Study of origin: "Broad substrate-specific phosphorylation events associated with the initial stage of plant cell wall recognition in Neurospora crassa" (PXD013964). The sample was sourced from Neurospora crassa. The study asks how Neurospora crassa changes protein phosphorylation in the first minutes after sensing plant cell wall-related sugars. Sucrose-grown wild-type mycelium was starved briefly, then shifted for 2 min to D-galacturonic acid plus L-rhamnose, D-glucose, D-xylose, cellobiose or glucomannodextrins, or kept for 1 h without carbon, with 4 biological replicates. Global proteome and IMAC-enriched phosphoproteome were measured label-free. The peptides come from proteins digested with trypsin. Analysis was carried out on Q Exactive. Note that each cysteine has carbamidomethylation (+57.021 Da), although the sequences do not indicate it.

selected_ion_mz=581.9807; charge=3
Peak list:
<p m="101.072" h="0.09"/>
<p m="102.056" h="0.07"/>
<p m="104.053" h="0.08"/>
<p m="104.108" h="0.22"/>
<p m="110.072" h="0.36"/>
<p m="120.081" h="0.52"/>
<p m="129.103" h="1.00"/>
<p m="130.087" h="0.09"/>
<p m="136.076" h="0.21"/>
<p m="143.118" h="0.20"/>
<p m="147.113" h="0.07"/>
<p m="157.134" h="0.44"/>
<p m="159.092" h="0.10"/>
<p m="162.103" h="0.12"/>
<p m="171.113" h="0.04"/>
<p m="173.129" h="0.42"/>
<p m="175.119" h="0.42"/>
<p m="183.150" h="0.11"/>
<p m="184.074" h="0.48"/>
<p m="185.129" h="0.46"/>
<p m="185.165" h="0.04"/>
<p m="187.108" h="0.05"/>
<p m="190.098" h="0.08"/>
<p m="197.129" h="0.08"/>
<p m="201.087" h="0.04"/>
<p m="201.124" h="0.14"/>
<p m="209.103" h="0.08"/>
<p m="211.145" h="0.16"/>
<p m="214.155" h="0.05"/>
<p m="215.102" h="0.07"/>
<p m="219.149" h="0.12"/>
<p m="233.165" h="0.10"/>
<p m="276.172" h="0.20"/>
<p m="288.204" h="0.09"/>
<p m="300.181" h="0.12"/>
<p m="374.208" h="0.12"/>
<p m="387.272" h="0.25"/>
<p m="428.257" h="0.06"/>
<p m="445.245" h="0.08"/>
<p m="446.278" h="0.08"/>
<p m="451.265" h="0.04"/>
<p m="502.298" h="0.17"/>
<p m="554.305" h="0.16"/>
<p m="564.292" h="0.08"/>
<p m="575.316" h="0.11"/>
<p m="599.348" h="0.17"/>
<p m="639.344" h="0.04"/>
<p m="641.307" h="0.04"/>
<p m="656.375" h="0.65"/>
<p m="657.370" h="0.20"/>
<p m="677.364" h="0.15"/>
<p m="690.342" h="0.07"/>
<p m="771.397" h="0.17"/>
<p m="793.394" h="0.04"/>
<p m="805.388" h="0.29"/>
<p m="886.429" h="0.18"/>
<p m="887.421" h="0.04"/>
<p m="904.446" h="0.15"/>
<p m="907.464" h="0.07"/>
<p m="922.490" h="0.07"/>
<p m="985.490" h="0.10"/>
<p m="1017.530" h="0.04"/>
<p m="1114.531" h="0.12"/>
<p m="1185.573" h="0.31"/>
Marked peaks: y1 at 175.119, y2 at 288.204, y3 at 387.272, y4 at 502.298, y5 at 599.348, y5²⁺ at 300.181, y6 at 656.375, y7 at 771.397, y8 at 886.429, y9 at 985.490, y10 at 1114.531, y11 at 1185.573, b2 at 185.129, y6-NH3 at 639.344, b11-H2O²⁺ at 564.292, a2 at 157.134, internal AVFK at 446.278, immonium E at 102.056, immonium F at 120.081
Call: IAVFKAEVDDGPDVLR [99%]
PTMs: none
Formula: C78H126N20O25
Intensity explained: 41%
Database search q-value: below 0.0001
Protein match: Protein transport protein sec23 (sec23-1, Q9C284)
Protein's organism: Neurospora crassa
Neutral mass: 1742.920 Da
Order not shown by the fragments: I1-A2, V3-K5